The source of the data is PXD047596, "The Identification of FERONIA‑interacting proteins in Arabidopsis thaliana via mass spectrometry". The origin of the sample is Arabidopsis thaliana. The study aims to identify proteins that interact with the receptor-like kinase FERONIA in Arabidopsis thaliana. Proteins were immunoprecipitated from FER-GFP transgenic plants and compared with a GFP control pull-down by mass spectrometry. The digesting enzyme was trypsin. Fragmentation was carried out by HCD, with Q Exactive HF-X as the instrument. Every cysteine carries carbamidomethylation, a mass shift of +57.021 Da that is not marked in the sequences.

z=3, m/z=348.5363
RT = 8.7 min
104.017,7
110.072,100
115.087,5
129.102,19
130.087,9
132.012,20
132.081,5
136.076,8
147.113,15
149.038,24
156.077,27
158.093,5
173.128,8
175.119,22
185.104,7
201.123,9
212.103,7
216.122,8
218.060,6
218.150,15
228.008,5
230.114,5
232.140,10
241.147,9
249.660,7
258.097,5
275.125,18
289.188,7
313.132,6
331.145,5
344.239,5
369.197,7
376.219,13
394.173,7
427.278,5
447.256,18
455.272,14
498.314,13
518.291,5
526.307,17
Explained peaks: 129.102 y1-H2O, 130.087 y1-NH3, 147.113 y1, 201.123 y2-NH3, 212.103 int AAS-H2O, 218.150 y2, 230.114 int AAS, 289.188 y3, 376.219 y4, 427.278 a4, 447.256 y5, 455.272 b4, 498.314 a5, 518.291 y6, 526.307 b5
Best hit: LRGQAAASAAK 0.99
Elemental formula: C43H78N16O14 | Calculated mass: 1042.5883 Da | Mass error: -1.2 ppm | Intensity explained: 34% | Bond coverage: 7 of 10 | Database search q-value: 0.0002 | Protein: Large ribosomal subunit protein uL2z (RPL8A, P46286) | Protein positions: 246-256 | Precursor neutral mass: 1042.587 Da